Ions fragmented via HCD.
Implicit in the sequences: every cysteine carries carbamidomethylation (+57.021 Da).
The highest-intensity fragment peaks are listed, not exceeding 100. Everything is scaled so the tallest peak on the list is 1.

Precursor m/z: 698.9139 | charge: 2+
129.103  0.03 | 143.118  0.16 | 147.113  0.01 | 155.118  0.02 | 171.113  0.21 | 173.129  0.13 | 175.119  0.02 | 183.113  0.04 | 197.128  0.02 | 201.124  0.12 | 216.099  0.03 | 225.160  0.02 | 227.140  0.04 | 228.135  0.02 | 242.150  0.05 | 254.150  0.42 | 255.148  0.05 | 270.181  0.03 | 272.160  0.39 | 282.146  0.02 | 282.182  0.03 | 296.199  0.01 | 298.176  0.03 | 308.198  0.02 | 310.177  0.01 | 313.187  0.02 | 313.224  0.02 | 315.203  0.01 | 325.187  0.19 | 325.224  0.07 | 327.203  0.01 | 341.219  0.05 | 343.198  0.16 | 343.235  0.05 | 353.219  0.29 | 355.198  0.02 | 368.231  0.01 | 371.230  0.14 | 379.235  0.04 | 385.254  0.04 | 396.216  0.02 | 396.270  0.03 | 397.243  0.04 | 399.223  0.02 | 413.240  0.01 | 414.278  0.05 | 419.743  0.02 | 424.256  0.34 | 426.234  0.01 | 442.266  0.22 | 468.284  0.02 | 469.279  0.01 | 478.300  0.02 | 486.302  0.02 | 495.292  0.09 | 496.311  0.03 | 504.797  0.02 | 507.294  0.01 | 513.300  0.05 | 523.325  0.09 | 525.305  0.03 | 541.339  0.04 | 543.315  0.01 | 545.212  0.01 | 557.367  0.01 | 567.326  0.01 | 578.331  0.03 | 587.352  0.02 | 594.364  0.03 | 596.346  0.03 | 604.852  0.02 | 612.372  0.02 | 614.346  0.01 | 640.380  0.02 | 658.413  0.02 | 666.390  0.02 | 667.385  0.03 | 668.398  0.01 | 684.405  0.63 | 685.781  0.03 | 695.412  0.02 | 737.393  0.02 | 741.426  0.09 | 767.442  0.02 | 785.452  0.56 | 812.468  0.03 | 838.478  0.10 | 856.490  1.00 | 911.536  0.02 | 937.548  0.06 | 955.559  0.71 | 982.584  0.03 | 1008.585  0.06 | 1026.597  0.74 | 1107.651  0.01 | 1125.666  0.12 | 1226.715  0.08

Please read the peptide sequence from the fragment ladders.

From precursor m/z 698.9139 and charge 2+, the neutral mass comes to 1395.813 Da.

From the C-terminus, the y series, with water plus one proton (19.018) as its origin:
y1 175.119: +156.101 = R
y3 385.254: +210.135 = maybe L/I + P; order not shown
y4 486.302: +101.048 = T
y5 587.352: +101.050 = T
y6 684.405: +97.053 = P
y7 785.452: +101.047 = T
y8 856.490: +71.038 = A
y9 955.559: +99.069 = V
y10 1026.597: +71.038 = A
y12 1226.715: +200.118 = maybe L/I + S, or T + V; order not shown
Interval from the last y ion to the full peptide (MH+): 170.11 = maybe A + V, or G + L/I; order not shown

Reading from the N-terminal end, the b series starts at a proton (1.007):
b2 171.113: +170.106 = maybe A + V, or G + L/I; order not shown
b3 272.160: +101.047 = T
b4 371.230: +99.070 = V
b5 442.266: +71.036 = A
b6 541.339: +99.073 = V
b7 612.372: +71.033 = A

That gives <gap 170.106>TVAVATPTT<gap 210.135>R; these steps do not settle the rest.

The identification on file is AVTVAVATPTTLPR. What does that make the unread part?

AV weighs 170.106, for the gap of 170.106.
LP weighs 210.137, for the gap of 210.135.
The whole peptide comes to 1395.809 Da, against 1395.813 measured.

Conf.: very strong
Peak labels: 175.119 y1 | 385.254 y3 | 486.302 y4 | 587.352 y5 | 684.405 y6 | 785.452 y7 | 856.490 y8 | 955.559 y9 | 1026.597 y10 | 1226.715 y12 | 171.113 b2 | 272.160 b3 | 371.230 b4 | 442.266 b5 | 541.339 b6 | 612.372 b7 | 255.148 y2-NH3 | 368.231 y3-NH3 | 469.279 y4-NH3 | 666.390 y6-H2O | 667.385 y6-NH3 | 767.442 y7-H2O | 838.478 y8-H2O | 419.743 y8-H2O^2+ | 937.548 y9-H2O | 1008.585 y10-H2O | 504.797 y10-H2O^2+ | 604.852 y12-H2O^2+ | 254.150 b3-H2O | 353.219 b4-H2O | 424.256 b5-H2O | 523.325 b6-H2O | 594.364 b7-H2O | 695.412 b8-H2O | 1107.651 b12-H2O | 143.118 a2 | 343.235 a4 | 173.129 int(VT-CO) | 183.113 int(VT-H2O) | 201.124 int(VT) | 242.150 int(AVA) | 270.181 int(VAV) | 341.219 int(VAVA) | 343.198 int(AVAT) | 413.240 int(PTTL)